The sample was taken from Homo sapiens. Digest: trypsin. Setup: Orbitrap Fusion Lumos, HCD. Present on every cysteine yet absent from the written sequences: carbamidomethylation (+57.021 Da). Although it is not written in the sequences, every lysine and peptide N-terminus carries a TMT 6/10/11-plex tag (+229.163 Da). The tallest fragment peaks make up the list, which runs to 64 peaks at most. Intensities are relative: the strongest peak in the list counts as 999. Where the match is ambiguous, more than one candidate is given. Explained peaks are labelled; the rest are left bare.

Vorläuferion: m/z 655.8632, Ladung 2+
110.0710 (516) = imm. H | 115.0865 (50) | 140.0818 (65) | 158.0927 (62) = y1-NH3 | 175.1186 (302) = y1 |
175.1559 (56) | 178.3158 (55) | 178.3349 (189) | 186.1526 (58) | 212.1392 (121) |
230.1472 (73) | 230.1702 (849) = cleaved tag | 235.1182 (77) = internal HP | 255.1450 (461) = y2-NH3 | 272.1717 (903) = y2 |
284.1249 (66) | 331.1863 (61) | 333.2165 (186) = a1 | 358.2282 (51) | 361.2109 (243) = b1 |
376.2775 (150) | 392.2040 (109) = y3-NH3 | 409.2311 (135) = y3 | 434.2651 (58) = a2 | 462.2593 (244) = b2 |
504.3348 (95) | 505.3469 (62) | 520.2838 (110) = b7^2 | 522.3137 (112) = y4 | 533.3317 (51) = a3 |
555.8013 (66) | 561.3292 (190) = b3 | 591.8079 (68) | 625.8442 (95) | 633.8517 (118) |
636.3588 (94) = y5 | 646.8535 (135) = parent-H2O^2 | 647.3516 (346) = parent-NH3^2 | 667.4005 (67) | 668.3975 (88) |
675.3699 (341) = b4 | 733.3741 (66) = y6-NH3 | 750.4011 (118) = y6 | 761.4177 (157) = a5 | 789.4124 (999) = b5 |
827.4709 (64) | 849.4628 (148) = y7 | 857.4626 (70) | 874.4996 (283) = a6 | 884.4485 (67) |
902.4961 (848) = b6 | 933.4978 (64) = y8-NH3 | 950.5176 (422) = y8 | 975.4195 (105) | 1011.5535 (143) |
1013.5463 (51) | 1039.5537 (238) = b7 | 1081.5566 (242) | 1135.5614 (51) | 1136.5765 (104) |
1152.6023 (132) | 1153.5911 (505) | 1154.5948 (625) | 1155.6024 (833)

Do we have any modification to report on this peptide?
No, there is none to report.

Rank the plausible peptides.
MTVNNLHPR [0.99]